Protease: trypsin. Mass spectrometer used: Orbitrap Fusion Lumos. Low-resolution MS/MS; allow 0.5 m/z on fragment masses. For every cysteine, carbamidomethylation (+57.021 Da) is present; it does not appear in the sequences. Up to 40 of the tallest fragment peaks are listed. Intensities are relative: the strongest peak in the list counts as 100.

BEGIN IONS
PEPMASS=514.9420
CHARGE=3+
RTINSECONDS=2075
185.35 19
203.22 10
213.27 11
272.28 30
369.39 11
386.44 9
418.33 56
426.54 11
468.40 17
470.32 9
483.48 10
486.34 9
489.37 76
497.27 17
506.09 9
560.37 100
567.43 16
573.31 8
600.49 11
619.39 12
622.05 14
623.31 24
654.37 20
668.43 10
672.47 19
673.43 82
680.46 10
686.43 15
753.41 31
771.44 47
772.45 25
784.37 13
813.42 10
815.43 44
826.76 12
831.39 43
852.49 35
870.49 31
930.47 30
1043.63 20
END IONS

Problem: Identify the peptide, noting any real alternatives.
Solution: SDTPVTAVVLAAGEGR
Assignment confidence: very strong, 99%

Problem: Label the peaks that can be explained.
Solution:
m/z 203.22: b2
m/z 386.44: b8++
m/z 418.33: y4
m/z 483.48: b10-H2O++
m/z 489.37: y5
m/z 560.37: y6
m/z 573.31: a6
m/z 654.37: b7-H2O
m/z 672.47: b7
m/z 673.43: y7
m/z 753.41: b8-H2O
m/z 771.44: b8
m/z 852.49: b9-H2O
m/z 870.49: b9
m/z 1043.63: y11

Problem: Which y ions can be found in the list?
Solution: y4, y5, y6, y7 and y11.

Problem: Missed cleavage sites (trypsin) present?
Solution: No missed cleavages.

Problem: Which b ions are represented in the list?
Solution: b2, b7, b8 and b9.